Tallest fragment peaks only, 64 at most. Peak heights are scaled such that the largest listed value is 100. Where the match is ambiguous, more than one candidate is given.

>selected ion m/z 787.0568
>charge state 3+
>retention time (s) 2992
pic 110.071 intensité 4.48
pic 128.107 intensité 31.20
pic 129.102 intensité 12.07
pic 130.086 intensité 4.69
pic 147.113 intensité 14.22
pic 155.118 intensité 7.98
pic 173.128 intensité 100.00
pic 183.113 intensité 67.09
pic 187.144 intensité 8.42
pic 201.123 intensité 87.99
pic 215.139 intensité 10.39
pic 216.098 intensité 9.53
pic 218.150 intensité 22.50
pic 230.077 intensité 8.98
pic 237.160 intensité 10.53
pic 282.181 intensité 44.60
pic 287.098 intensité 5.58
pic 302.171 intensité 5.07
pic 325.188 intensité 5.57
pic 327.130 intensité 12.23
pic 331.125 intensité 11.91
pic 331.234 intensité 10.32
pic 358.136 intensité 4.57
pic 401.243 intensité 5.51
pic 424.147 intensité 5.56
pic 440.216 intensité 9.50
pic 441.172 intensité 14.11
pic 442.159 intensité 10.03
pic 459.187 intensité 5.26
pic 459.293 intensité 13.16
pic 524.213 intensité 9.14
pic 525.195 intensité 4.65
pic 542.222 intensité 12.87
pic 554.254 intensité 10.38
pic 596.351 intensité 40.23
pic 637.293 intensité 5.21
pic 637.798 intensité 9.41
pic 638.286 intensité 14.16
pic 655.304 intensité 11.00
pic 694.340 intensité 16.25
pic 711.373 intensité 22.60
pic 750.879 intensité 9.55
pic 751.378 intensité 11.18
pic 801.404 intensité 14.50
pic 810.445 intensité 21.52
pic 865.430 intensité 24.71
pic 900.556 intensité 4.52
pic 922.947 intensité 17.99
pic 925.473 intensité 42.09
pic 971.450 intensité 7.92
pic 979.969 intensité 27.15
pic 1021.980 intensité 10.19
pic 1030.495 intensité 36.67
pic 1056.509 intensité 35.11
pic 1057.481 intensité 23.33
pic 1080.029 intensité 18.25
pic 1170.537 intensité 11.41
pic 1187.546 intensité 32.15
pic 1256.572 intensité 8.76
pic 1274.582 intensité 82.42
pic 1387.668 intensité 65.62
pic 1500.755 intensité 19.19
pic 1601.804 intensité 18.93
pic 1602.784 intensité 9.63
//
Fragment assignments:
147.113 y1
218.150 y2
331.234 y3
459.293 y4
596.351 y5
711.373 y6
810.445 y7
925.473 y8
1056.509 y9
1187.546 y10
1274.582 y11
637.798 y11^2
1387.668 y12
694.340 y12^2
1500.755 y13
750.879 y13^2
1601.804 y14
801.404 y14^2
865.430 y16^2
922.947 y17^2
979.969 y18^2
1030.495 y19^2
1080.029 y20^2
201.123 b2
401.243 b4
129.102 y1-H2O
130.086 y1-NH3
1170.537 y10-NH3
1256.572 y11-H2O
971.450 y18-NH3^2
1021.980 y19-NH3^2
183.113 b2-H2O
282.181 b3-H2O
173.128 a2
187.144 int TI-CO
215.139 int TI
216.098 int TN
230.077 int ND
287.098 int NDG
302.171 int TVT
331.125 int TND
358.136 int NDGA
110.071 immonium H
751.378 y13^2 isotope
Plausible peptides:
#1 VTVTNDGATILSMMDVDHQIAK, probability 99%
Mods: none; Monoisotopic mass: 2358.1559 Da; Backbone bonds with an ion: 19 of 21; Protein's organism: Homo sapiens; Order taken from the database: V1-T2, G7-A8

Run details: In terms of species, the sample is from Homo sapiens. Peptides were fragmented with HCD.